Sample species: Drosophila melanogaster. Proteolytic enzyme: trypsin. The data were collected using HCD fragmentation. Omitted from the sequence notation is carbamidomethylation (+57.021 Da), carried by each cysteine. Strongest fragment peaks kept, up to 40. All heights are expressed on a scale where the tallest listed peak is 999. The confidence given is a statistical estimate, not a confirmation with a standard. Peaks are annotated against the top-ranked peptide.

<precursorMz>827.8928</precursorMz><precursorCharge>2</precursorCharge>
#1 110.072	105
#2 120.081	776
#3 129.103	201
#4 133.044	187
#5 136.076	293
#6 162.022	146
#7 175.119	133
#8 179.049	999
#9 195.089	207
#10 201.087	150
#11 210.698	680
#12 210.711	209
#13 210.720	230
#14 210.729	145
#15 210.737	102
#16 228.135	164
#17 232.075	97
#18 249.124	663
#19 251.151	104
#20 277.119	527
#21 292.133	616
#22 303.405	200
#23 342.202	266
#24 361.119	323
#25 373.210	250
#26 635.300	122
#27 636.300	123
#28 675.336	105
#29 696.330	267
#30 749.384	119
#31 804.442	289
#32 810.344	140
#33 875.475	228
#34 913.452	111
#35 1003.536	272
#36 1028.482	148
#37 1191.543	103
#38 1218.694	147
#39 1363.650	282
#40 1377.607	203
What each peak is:
| m/z | ion |
|---|---|
| 110.072 | imm. H |
| 133.044 | imm. C(cam) |
| 179.049 | y1 |
| 195.089 | b2 |
| 292.133 | y2 |
| 361.119 | internal CAE |
| 804.442 | b9 |
| 875.475 | b10 |
| 1003.536 | b11 |
| 1363.650 | b14 |
Peptide candidates:
1) GHPLGATGLAQCAELC, probability 90%
Calculated monoisotopic mass: 1653.7603 Da | Precursor error: +6.5 ppm | Intensity explained: 34% | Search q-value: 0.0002 | Peptide ends: one end was not made by the enzyme | Residues the ladder does not order: G1-H2, P3-L9, C12-E14